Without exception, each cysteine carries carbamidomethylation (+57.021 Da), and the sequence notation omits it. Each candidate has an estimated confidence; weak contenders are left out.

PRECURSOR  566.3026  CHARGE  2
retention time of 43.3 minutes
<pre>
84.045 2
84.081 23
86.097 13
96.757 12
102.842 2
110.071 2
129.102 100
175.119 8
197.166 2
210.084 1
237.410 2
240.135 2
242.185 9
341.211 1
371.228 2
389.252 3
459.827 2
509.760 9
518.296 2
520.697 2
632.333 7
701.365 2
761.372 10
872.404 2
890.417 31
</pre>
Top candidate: LKEENETLR - 99%
Modifications: none
Molecular formula: C47H82N14O18
Monoisotopic mass: 1130.5932 Da
Mass error: -2.2 ppm
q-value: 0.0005
Source protein: Leucine zipper transcription factor-like protein 1 (TRIADDRAFT_53552, B3RPI2)
Precursor neutral mass: 1130.591 Da
Residues the ladder does not order: T7-L8
Peaks accounted for: 84.045 imm. E-H2O, 84.081 imm. K-NH3, 86.097 imm. L/I, 175.119 y(1), 242.185 b(2), 371.228 b(3), 389.252 y(3), 509.760 y(8)²⁺, 518.296 y(4), 632.333 y(5), 761.372 y(6), 872.404 y(7)-H2O, 890.417 y(7)

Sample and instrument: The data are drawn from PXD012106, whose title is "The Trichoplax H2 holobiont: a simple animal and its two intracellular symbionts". The analysed material came from Trichoplax sp. H2. Conditions of this sample: material: whole animals. Proteins were digested with trypsin. Which instrument and fragmentation? Q Exactive and HCD.